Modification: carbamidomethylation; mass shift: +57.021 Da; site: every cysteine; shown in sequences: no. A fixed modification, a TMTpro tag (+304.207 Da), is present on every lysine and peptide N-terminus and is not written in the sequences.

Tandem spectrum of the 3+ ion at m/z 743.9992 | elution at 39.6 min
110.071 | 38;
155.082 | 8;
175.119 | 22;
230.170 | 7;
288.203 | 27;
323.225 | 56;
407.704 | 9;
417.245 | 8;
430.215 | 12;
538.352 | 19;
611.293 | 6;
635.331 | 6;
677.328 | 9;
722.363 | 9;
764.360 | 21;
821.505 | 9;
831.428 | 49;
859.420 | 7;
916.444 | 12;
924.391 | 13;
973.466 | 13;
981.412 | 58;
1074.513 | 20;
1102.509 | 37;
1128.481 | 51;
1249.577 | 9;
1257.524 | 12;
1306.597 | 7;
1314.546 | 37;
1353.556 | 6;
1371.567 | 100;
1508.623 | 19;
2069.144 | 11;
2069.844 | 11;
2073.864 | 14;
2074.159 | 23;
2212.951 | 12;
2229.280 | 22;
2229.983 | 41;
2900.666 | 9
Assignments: 175.119 [y1+ +R], 288.203 [y2+ +L], 417.245 [y3+ +E], 677.328 [y5+ +ME], 764.360 [y6+ +S], 924.391 [y7+ +C], 981.412 [y8+ +G], 1128.481 [y9+ +F], 1257.524 [y10+ +E], 1314.546 [y11+ +G], 1371.567 [y12+ +G], 1508.623 [y13+ +H], 635.331 [b3+ +NES], 722.363 [b4+ +S], 859.420 [b5+ +H], 430.215 [b5++], 916.444 [b6+ +G], 973.466 [b7+ +G], 1102.509 [b8+ +E], 1249.577 [b9+ +F], 1306.597 [b10+ +G], 1353.556 [y12-H2O+], 831.428 [a5+], 1074.513 [a8+], 2229.983 [parent+], 110.071 [imm H]
Leading candidate: NESSHGGEFGCSMEELR
Confidence: confident
Alternatives: n/a
Chemical formula: C84[13C]7H141N25[15N]2O34S2; Precursor mass error: +0.3 ppm; Explained intensity: 75%; Cleavages seen: 13 of 16; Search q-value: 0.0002; Protein's organism: Rattus norvegicus; Residues whose order the peaks leave open: N1-S3, M13-E14

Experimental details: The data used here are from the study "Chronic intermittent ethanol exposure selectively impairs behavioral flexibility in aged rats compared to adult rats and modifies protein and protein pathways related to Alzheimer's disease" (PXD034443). Biological source: Rattus norvegicus. Peptides were produced with trypsin as the protease. The measurements were made on Q Exactive HF.